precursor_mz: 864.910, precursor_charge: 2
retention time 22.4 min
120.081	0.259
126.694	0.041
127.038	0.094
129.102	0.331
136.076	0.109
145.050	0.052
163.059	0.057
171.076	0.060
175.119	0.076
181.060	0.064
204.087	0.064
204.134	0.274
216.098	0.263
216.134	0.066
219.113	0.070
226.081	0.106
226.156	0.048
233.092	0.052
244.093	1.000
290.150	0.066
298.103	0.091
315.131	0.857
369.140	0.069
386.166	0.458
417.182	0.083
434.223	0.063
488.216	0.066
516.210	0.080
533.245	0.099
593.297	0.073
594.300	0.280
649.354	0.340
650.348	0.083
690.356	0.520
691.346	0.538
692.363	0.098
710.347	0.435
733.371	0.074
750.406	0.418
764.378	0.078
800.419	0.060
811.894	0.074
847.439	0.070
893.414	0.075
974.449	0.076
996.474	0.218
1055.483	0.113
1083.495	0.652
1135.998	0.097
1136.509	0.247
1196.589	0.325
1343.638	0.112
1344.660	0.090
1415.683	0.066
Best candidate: NEAAFLSMTDSKTEGK
How sure: confident
Calculated monoisotopic mass: 1727.8036 Da | Matched intensity: 57% | Protein: Pulmonary surfactant-associated protein D (SFTPD, P35247) | Residues: 308-323 | Taxon: Homo sapiens | Order taken from the database: N1-E2, M8-T9, S11-K12, T13-E14, G15-K16
Peak identities: y2 +GK at 204.134, y4 +TE at 434.223, y6 +SK at 649.354, y7 +D at 764.378, y9 +MT at 996.474, y10 +S at 1083.495, y11 +L at 1196.589, y12 +F at 1343.638, b2 +NE at 244.093, b3 +A at 315.131, b4 +A at 386.166, b5 +F at 533.245, y1-H2O at 129.102, b2-H2O at 226.081, b3-NH3 at 298.103, b4-NH3 at 369.140, b5-NH3 at 516.210, a2 at 216.098, SK internal at 216.134, AF internal at 219.113, AAF internal at 290.150, imm F at 120.081

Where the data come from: Origin (species): Homo sapiens. The sample: material: lung tissue; clinical group: adjacent non-tumor lung; method: label-free LC-MS/MS, Q Exactive, basic reversed-phase fractionation; fraction: bRPLC fraction 09. The digest was prepared with trypsin. Fragmentation mode: HCD.